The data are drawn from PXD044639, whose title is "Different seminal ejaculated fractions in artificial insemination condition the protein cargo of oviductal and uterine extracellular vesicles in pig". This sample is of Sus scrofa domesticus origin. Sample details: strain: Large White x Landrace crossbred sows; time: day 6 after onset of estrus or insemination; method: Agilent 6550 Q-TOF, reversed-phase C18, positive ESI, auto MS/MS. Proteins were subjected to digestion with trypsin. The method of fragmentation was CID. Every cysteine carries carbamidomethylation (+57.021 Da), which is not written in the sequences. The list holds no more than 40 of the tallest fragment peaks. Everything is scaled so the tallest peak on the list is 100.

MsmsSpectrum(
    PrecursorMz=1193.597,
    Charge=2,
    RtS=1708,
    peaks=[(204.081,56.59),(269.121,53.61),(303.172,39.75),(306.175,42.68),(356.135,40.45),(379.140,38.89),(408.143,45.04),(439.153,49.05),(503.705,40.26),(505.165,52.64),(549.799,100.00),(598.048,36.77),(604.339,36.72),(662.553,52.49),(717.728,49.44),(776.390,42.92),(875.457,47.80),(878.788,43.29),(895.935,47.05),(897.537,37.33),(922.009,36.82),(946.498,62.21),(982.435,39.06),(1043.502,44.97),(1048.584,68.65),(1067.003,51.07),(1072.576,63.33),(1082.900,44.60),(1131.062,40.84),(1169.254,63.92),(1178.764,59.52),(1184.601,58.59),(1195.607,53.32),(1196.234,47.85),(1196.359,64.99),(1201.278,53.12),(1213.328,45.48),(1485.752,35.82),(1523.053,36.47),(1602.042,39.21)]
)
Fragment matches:
875.457: y8
946.498: y9 +A
408.143: b3 +YDE
1184.601: precursor-H2O 2+
Call: YDELYSALTSLLAAGSQLDTVR
Probability correct: 0.60
Alternative assignments: none
Precursor neutral mass: 2385.179 Da